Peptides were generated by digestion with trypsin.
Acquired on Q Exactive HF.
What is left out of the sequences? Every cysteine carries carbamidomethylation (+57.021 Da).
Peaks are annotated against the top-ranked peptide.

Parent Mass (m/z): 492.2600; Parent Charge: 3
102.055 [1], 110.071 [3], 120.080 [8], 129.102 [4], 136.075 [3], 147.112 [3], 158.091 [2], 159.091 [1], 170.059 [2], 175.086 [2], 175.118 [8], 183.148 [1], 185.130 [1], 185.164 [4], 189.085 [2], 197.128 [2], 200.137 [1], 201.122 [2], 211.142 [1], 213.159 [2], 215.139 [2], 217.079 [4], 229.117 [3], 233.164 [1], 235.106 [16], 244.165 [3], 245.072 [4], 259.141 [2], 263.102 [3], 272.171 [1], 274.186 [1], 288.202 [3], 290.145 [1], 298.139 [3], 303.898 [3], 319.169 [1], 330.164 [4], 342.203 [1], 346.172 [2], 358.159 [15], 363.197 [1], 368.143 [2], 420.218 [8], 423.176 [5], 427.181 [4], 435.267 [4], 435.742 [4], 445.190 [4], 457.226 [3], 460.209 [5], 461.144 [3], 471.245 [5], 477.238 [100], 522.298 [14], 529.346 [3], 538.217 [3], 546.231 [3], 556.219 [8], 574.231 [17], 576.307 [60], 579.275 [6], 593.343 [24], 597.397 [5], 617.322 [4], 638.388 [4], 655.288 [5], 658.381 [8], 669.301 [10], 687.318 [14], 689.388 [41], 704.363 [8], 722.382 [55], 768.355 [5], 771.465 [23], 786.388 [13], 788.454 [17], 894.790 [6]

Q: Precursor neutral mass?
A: Take the m/z, subtract 1.00728, multiply what remains by 3, and you get 1473.758 Da.

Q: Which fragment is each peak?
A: 175.118 y1+, 363.197 y3+, 420.218 y4+, 477.238 y5+, 576.307 y6+, 689.388 y7+, 788.454 y8+, 217.079 b2+, 330.164 b3+, 445.190 b4+, 574.231 b5+, 687.318 b6+, 786.388 b7+, 158.091 y1-NH3+, 259.141 y2-NH3+, 346.172 y3-NH3+, 460.209 y5-NH3+, 427.181 b4-H2O+, 556.219 b5-H2O+, 669.301 b6-H2O+, 189.085 a2+, 185.164 IV-CO internal, 201.122 ID-CO internal, 213.159 IV internal, 229.117 ID internal, 342.203 EIV internal, 358.159 EID internal, 457.226 DEIV internal, 471.245 IDEI internal, 102.055 imm(E)

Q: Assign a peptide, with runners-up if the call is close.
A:
1. SEIDEIVLVGGSTR (99%)

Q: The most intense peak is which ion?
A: The annotation at m/z 477.238 is y5+, which stands for the last 5 residues (GGSTR), charge 1+.

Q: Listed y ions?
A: y1, y3, y4, y5, y6, y7 and y8.

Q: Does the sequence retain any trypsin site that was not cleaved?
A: None present.

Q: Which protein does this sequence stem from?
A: Uncharacterized protein (PPAR00522_LOCUS9605, A0A7S0UZ16, Polytomella parva), residues 353 to 366.